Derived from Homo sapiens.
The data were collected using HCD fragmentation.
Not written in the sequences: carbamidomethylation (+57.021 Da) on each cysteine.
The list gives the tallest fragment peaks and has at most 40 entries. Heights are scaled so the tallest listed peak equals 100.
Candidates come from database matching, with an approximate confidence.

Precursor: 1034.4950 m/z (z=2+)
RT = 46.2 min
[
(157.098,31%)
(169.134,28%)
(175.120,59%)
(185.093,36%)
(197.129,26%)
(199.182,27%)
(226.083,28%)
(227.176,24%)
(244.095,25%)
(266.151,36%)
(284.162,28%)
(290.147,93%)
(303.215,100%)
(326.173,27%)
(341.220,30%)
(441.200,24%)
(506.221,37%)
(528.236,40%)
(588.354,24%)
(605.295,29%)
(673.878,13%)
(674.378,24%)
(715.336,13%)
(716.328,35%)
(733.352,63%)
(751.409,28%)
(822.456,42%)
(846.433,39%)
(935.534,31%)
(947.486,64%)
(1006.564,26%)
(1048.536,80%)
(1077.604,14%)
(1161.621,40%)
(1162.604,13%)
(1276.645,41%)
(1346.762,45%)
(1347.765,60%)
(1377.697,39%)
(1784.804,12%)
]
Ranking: {"SPVEDYTDLTTIQVTDDR": "99%"}
Chemical formula: C87H138N22O36; Monoisotopic mass: 2066.9644 Da; Mass error: +5.3 ppm; Bond coverage: 14 of 17; Source protein: Leucine-rich repeat-containing protein 15 (LRRC15, Q8TF66); Position in protein: 510-527; Organism: Homo sapiens; Residues the ladder does not order: S1-P2, E4-D5, T15-D16
Explained peaks:
* 157.098 = a(2)
* 169.134 = internal-PV-CO
* 175.120 = y(1)
* 185.093 = b(2)
* 197.129 = internal-PV
* 266.151 = b(3)-H2O
* 284.162 = b(3)
* 290.147 = y(2)
* 326.173 = internal-PVE
* 341.220 = internal-IQV
* 441.200 = internal-PVED
* 506.221 = y(4)
* 528.236 = b(5)
* 605.295 = y(5)
* 715.336 = y(6)-H2O
* 716.328 = y(6)-NH3
* 733.352 = y(6)
* 846.433 = y(7)
* 947.486 = y(8)
* 1048.536 = y(9)
* 1161.621 = y(10)
* 1276.645 = y(11)
* 1377.697 = y(12)
* 1784.804 = y(15)